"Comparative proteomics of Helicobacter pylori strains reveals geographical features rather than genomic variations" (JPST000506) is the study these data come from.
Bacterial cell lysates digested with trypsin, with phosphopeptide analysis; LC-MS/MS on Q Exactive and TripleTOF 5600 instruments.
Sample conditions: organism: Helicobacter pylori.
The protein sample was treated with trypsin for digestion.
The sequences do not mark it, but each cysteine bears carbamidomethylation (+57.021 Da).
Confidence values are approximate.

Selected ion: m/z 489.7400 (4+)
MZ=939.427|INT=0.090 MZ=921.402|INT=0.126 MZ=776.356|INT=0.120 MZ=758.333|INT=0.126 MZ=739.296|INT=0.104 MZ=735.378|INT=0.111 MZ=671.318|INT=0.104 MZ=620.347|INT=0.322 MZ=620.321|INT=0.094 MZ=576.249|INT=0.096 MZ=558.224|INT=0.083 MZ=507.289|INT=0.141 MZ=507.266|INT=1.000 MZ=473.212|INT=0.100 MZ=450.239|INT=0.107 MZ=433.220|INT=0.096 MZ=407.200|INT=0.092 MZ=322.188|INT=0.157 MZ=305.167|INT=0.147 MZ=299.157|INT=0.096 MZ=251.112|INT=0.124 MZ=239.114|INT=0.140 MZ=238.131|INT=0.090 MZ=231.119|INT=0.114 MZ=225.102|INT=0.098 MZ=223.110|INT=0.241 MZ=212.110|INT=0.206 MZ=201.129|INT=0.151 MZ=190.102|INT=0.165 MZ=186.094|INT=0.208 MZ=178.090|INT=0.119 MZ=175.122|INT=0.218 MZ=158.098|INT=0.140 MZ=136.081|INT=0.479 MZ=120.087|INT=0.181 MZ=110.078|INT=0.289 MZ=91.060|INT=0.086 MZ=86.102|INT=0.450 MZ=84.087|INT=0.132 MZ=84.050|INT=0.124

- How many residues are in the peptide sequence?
  The peptide has 17 residues.

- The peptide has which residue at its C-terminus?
  Arginine, R.

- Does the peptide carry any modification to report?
  None to report.

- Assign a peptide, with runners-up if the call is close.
  YSYTHSISPNADIGQFR
Assignment confidence: 99%

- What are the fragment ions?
  a1 136.081 | y1-NH3 158.098 | y1 175.122 | a2 223.110 | int(HS) 225.102 | int(TH) 239.114 | b2 251.112 | y2-NH3 305.167 | y2 322.188 | y3-NH3 433.220 | y3 450.239 | y4 507.266 | y5 620.347 | y6 735.378 | b6 739.296 | b8-H2O 921.402 | b8 939.427

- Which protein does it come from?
  Flagellar hook protein FlgE (flgE, P50610, Helicobacter pylori), residues 362 to 378.

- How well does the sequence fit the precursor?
  The mass error is +6.9 ppm, as the calculated m/z is 489.7366.